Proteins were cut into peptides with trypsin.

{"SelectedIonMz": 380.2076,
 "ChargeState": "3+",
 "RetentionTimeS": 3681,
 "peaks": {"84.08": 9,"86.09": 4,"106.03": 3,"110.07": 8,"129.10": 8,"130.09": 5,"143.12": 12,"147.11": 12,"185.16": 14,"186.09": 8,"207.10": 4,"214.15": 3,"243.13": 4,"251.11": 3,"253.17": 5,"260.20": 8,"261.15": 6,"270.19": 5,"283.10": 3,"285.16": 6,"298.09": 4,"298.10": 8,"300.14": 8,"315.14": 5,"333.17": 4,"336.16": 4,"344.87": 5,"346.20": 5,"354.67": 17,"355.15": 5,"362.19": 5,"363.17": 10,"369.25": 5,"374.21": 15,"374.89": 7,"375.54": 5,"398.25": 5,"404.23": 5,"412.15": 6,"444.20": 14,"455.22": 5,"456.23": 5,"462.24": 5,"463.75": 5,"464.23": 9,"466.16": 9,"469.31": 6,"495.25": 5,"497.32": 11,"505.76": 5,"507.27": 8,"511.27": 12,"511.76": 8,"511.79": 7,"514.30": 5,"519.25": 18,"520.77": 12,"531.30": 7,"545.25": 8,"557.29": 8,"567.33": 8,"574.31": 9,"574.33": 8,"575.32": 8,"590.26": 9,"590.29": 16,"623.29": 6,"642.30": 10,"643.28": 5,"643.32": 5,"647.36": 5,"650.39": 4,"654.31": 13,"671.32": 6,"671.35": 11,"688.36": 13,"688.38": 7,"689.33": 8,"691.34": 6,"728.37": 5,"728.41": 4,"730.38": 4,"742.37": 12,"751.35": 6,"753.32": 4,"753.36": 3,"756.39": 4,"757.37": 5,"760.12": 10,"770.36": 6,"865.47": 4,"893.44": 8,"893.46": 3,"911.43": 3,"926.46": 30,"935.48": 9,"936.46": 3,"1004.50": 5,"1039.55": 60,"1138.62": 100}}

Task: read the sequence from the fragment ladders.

Charge 3+ and m/z 380.2076 put the neutral mass of the precursor at 1137.601 Da.

y series, read from the C-terminus, beginning at water plus a proton (19.018):
y1 147.11: +128.09 = K
y3 444.20: +297.09 = a gap that could be C(+57.02) + H
y4 545.25: +101.05 = T
y5 642.30: +97.05 = P
y6 770.36: +128.06 = Q
y7 926.46: +156.10 = R
y8 1039.55: +113.09 = L/I
From the final y ion to the whole peptide (MH+): 99.06 = V

Reading, N- to C-terminus: VLRQPT{297.09}K (unresolved stretches are given as masses). Leu and Ile weigh the same, so both are written L.

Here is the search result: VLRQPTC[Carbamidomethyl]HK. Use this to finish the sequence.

297.09: C[Carbamidomethyl]H, 297.090 by calculation
Total: 1137.608 Da calculated, 1137.601 Da from the precursor.

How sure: very strong, 99%
Peak assignments: 86.09 (Imm-L/I), 110.07 (Imm-H), 129.10 (y1-H2O), 130.09 (y1-NH3), 147.11 (y1), 374.21 (precursor-H2O+++), 398.25 (LRQ internal), 444.20 (y3), 455.22 (y7-NH3++), 497.32 (b4), 511.27 (y8-H2O++), 511.76 (y8-NH3++), 545.25 (y4), 642.30 (y5), 770.36 (y6), 926.46 (y7), 1039.55 (y8), 1138.62 (precursor)